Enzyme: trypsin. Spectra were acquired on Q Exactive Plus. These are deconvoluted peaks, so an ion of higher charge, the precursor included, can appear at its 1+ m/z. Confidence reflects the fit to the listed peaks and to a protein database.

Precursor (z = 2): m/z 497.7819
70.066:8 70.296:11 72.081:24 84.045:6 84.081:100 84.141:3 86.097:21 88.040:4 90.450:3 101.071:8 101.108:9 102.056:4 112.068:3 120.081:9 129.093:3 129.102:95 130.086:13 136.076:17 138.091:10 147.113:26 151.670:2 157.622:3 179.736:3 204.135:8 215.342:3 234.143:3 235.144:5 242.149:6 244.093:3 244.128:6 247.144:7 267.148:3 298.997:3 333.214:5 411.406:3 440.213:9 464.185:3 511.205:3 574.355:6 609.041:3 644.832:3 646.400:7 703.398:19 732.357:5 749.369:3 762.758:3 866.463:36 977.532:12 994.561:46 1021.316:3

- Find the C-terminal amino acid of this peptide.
  Lysine, K.

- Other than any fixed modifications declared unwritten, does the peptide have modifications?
  Nope.

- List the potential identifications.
  KYELQSVK
Match probability: 0.99

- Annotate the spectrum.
  72.081 imm(V), 84.045 imm(E-H2O), 84.081 imm(K-NH3), 86.097 imm(L/I), 101.071 imm(Q), 101.108 a1, 102.056 imm(E), 129.102 y1-H2O, 130.086 y1-NH3, 136.076 imm(Y), 147.113 y1, 333.214 y3, 574.355 y5, 703.398 y6, 732.357 b6-NH3, 866.463 y7, 994.561 precursor

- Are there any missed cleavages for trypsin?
  1, C-terminal to K1.